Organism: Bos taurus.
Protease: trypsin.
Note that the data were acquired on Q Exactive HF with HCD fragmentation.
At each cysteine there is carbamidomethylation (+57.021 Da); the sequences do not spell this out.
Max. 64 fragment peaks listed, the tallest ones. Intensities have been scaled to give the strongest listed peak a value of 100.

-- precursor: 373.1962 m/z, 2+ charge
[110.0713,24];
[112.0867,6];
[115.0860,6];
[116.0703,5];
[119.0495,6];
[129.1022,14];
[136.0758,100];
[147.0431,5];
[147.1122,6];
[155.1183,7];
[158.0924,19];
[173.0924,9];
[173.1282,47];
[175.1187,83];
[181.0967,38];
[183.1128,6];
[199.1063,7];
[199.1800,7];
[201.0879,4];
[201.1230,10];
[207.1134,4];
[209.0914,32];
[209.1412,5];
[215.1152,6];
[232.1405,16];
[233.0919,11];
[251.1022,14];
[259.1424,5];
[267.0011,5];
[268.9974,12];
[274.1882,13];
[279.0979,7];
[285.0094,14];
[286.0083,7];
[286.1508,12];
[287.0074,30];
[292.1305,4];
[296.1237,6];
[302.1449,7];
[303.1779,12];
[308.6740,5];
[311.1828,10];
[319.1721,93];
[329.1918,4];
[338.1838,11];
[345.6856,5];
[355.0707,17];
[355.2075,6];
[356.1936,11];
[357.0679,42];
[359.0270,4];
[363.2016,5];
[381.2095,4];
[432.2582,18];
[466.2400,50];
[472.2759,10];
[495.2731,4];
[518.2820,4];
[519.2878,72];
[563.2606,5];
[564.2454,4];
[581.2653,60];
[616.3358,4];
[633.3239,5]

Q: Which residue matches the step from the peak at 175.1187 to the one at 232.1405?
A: A gap of 57.0218 fits glycine (G), residue mass 57.0215.

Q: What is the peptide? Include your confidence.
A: EPSISGR
Est. probability: 0.99
Alternative assignments: none in contention

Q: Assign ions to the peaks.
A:
ion	m/z
y1	175.1187
y2	232.1405
y3	319.1721
y4	432.2582
y5	519.2878
y6	616.3358
y6++	308.6740
y1-NH3	158.0924
y2-NH3	215.1152
y3-NH3	302.1449
b2-H2O	209.0914
b3-H2O	296.1237
a2	199.1063
immonium R-NH3	112.0867

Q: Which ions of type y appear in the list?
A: y1, y2, y3, y4, y5 and y6.

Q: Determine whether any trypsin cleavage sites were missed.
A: No missed sites.

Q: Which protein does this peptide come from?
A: Protein-glutamine gamma-glutamyltransferase E (TGM3, A6QP57), residues 478 to 484.

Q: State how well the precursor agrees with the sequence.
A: The calculated m/z is 373.1956, so the error is +1.6 ppm.